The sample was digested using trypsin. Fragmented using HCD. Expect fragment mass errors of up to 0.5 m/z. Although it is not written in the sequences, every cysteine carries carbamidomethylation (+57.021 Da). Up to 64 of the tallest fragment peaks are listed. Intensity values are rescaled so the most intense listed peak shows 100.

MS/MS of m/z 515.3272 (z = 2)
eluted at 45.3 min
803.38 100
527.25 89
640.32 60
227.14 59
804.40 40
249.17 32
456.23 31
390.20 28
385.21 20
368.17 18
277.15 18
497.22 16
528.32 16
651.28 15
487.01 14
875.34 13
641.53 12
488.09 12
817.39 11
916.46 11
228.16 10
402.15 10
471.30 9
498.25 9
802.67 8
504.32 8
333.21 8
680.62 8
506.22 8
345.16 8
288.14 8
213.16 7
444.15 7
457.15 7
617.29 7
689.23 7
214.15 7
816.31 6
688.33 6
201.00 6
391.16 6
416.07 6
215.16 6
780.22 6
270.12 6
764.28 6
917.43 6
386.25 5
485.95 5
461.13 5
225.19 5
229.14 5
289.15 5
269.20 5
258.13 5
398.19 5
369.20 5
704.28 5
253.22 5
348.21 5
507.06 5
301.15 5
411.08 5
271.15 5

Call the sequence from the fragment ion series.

The neutral mass of the precursor (m/z 515.3272, 2+) is 1028.640 Da.

The y series goes from the C-terminus, and its starting value is water plus a proton (19.018):
y2 288.14: +269.12 = a gap (could be L/I + R, in either order)
y3 385.21: +97.07 = P
y4 456.23: +71.02 = A
y5 527.25: +71.02 = A
y6 640.32: +113.07 = L/I
y7 803.38: +163.06 = Y
y8 916.46: +113.08 = L/I
Difference between MH+ and the last y ion: 113.19 = L/I

Series: b; read from: N-terminus; start: a proton (1.007):
b2 227.14: +226.13 = a gap (could be E + P, or L/I + L/I, in either order)
b3 390.20: +163.06 = Y

Reading, N- to C-terminus: LLYLAAP[gap 269.12] (unresolved stretches are given as masses). L stands for leucine or isoleucine, which have the same mass.

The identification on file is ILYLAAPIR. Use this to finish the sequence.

269.12 = IR (calculated 269.185)
Peptide mass: 1028.638 Da (calculated).

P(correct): 99%
Fragment annotation: 288.14 y2+; 385.21 y3+; 456.23 y4+; 527.25 y5+; 640.32 y6+; 803.38 y7+; 402.15 y7++; 916.46 y8+; 227.14 b2+; 390.20 b3+; 270.12 y2-H2O+; 368.17 y3-NH3+; 617.29 a6+; 506.22 p-H2O++; 369.20 y3-NH3+ isotope; 386.25 y3+ isotope; 391.16 b3+ isotope; 457.15 y4+ isotope; 528.32 y5+ isotope; 804.40 y7+ isotope; 917.43 y8+ isotope